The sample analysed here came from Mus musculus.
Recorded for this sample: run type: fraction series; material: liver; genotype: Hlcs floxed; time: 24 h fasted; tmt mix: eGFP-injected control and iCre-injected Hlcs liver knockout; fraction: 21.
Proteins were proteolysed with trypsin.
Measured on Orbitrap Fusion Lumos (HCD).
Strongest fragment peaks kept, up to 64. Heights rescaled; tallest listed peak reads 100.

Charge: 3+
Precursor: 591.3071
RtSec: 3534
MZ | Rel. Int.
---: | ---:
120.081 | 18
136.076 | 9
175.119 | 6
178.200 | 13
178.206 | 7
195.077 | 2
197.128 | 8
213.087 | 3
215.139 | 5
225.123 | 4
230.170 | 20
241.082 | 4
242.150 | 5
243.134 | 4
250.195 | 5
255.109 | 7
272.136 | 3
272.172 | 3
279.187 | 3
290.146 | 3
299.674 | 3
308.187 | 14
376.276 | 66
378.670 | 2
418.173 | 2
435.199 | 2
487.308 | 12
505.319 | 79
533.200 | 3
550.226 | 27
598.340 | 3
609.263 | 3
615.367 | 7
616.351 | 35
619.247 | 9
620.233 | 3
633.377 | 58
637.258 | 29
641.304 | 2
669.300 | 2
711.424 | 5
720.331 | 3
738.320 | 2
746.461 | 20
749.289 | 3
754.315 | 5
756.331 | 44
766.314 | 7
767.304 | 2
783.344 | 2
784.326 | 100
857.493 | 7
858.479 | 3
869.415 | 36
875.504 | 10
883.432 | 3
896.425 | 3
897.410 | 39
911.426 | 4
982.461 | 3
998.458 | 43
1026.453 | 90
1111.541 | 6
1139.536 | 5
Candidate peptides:
* DRYDSFIELQEK[TMT6plex], probability 0.99
Mods: a TMT 6/10/11-plex tag on K12 | Error: +0.2 ppm | Matched intensity: 89% | Bond coverage: 10 of 11 | Protein's organism: Mus musculus | Neutral mass: 1770.899 Da
Identified fragments:
376.276 y1
505.319 y2
633.377 y3
746.461 y4
875.504 y5
272.136 b2
435.199 b3
550.226 b4
637.258 b5
784.326 b6
897.410 b7
1026.453 b8
1139.536 b9
487.308 y2-H2O
615.367 y3-H2O
616.351 y3-NH3
308.187 y3-H2O²⁺
857.493 y5-H2O
858.479 y5-NH3
255.109 b2-NH3
418.173 b3-NH3
533.200 b4-NH3
619.247 b5-H2O
620.233 b5-NH3
766.314 b6-H2O
767.304 b6-NH3
609.263 a5
756.331 a6
869.415 a7
998.458 a8
1111.541 a9
215.139 IE-CO internal
225.123 IE-H2O internal
242.150 LQ internal
243.134 IE internal
120.081 immonium F
136.076 immonium Y
230.170 cleaved tag